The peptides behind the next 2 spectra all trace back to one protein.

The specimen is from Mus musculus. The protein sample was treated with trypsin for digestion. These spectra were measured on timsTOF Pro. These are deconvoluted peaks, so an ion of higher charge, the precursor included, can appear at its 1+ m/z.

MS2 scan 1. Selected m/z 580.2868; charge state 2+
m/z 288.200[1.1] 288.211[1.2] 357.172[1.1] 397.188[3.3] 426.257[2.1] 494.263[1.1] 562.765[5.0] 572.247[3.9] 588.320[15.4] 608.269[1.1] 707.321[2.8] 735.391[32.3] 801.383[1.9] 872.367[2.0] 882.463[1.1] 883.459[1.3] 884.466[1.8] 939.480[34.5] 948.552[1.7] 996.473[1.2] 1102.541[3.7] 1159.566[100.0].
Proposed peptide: GYGFFYHIR 99%
Labelled peaks: y2 = 288.200, b5 = 572.247, y4 = 588.320, y5 = 735.391, b7 = 872.367, y6 = 882.463, y7 = 939.480, y8 = 1102.541, p = 1159.566

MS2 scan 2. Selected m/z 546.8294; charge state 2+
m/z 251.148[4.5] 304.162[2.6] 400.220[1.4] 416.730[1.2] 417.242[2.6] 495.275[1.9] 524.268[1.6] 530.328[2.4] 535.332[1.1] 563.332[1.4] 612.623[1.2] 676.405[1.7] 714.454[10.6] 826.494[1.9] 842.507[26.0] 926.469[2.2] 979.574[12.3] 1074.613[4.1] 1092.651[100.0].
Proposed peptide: LHQK(prop)LLER 90%
Labelled peaks: b2 = 251.148, y2 = 304.162, y3-NH3 = 400.220, y3 = 417.242, y4 = 530.328, a4 = 535.332, b4 = 563.332, b5 = 676.405, y5 = 714.454, y6 = 842.507, y7 = 979.574, p = 1092.651

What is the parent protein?
Peroxisomal carnitine O-octanoyltransferase (Crot, Q9DC50).

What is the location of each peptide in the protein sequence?
LHQKLLER (66-73), GYGFFYHIR (562-570).

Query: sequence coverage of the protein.
The covered part amounts to 17 of 612 residues (3%).